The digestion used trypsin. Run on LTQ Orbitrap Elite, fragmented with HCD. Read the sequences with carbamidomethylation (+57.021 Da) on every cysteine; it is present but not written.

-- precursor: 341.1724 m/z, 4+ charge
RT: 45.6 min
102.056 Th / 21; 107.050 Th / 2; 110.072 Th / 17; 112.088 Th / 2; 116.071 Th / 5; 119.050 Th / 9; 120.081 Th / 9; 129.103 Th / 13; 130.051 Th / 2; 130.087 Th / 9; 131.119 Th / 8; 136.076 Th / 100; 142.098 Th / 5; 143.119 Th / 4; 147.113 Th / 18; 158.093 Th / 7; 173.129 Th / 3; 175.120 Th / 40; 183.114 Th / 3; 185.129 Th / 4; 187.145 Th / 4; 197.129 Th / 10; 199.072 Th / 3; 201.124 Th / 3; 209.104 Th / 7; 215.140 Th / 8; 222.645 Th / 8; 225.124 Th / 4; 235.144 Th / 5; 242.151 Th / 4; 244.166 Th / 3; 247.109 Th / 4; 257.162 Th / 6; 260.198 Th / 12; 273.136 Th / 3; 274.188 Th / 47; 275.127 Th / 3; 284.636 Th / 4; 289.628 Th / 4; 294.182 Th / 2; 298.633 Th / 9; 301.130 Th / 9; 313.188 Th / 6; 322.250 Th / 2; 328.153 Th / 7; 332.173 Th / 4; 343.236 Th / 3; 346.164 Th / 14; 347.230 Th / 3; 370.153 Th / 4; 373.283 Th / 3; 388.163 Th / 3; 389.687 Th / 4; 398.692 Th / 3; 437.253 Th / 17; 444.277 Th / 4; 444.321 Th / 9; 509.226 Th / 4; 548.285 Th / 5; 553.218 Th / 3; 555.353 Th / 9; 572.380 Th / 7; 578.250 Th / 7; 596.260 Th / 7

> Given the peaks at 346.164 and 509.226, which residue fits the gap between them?
The gap equals 163.062 and corresponds to tyrosine (Y), which has a residue mass of 163.063.

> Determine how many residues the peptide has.
The peptide has 11 residues.

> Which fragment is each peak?
175.120,y1
274.188,y2
437.253,y3
209.104,b2
346.164,b3
509.226,b4
596.260,b5
298.633,b5(2+)
398.692,b7(2+)
158.093,y1-NH3
257.162,y2-NH3
548.285,y4-H2O
328.153,b3-H2O
578.250,b5-H2O
289.628,b5-H2O(2+)
389.687,b7-H2O(2+)
173.129,int SL-CO
183.114,int SL-H2O
201.124,int SL
273.136,int HY-CO
275.127,int HH
301.130,int HY
370.153,int HYS-H2O
388.163,int HYS
102.056,immonium E
110.072,immonium H
112.088,immonium R-NH3
136.076,immonium Y

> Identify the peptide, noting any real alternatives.
AHHYSLSEYVR
Confidence in the match: 99%

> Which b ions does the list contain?
b2, b3, b4, b5 and b7.

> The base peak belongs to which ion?
m/z 136.076 is identified as immonium Y, representing the immonium ion of tyrosine.